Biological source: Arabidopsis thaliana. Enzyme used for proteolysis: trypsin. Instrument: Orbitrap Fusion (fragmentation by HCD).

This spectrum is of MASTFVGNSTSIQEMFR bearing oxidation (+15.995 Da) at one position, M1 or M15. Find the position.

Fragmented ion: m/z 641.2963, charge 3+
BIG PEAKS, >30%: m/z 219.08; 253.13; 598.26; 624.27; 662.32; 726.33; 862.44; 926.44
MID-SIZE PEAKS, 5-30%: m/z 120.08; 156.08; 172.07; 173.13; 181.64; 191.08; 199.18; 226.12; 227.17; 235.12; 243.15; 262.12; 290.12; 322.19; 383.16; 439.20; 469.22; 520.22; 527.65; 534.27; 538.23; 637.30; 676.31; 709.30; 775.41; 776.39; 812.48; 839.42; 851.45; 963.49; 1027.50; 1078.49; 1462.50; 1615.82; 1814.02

Looking at y5 at 726.33, y6 at 839.42 and y7 at 926.44, the match is with M15, not with M1. Modified at M15: MASTFVGNSTSIQEM[Oxidation]FR.

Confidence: near certain, 98%
Peak annotations: 322.19 (y2 +FR); 469.22 (y3 +M[Oxidation]); 235.12 (y3++); 598.26 (y4 +E); 726.33 (y5 +Q); 839.42 (y6 +I); 926.44 (y7 +S); 1027.50 (y8 +T); 290.12 (b3 +MAS); 538.23 (b5 +TF); 637.30 (b6 +V); 534.27 (y4-CH4SO); 662.32 (y5-CH4SO); 709.30 (y5-NH3); 775.41 (y6-CH4SO); 862.44 (y7-CH4SO); 963.49 (y8-CH4SO); 520.22 (b5-H2O); 676.31 (b7-H2O); 262.12 (a3); 172.07 (int(GN)); 120.08 (imm(F))